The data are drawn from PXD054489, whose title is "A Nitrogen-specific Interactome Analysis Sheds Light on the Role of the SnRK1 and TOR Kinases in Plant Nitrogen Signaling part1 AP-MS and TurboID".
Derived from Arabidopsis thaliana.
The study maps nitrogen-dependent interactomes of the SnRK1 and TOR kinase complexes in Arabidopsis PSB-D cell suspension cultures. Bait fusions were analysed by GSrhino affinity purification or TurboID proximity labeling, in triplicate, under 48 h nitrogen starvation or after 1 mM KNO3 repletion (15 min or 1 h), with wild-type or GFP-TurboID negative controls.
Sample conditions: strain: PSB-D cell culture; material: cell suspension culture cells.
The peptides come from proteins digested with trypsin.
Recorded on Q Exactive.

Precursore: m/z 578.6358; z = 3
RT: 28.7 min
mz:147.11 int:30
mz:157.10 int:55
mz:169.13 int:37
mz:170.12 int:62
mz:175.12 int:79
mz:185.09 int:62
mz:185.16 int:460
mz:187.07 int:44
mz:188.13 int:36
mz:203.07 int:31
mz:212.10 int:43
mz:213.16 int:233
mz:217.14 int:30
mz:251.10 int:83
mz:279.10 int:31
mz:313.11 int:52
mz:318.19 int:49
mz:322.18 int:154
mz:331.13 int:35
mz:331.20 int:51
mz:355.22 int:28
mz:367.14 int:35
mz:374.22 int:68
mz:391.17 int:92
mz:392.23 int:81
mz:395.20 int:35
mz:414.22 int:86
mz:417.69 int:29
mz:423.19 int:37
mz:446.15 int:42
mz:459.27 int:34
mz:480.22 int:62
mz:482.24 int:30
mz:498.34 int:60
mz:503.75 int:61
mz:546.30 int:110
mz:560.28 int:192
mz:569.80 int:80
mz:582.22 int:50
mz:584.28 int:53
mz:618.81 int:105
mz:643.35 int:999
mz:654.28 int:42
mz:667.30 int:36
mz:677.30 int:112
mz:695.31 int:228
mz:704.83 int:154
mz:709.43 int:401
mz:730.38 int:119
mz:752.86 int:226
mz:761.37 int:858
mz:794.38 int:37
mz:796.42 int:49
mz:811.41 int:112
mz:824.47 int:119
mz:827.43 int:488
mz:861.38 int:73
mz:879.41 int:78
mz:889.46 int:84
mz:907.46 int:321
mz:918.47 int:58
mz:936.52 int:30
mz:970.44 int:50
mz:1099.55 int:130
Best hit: LVLGDHGSQPSPSNVAR
Confidence in the match: 0.99
Other contenders: none in contention
Mods: none
Theoretical neutral mass: 1732.8856 Da
Explained intensity: 62%
Residues whose order the peaks leave open: L1-V2, G4-D5, G7-Q9, N14-A16
Identified fragments: 175.12 = y1 | 459.27 = y4 | 546.30 = y5 | 643.35 = y6 | 322.18 = y6^2 | 730.38 = y7 | 827.43 = y8 | 414.22 = y8^2 | 1099.55 = y11 | 618.81 = y12^2 | 704.83 = y14^2 | 761.37 = y15^2 | 213.16 = b2 | 907.46 = b9 | 752.86 = y15-17^2 | 889.46 = b9-18 | 185.16 = a2 | 157.10 = int(PS-28) | 185.09 = int(PS) | 367.14 = int(GDHG) | 423.19 = int(LGDH)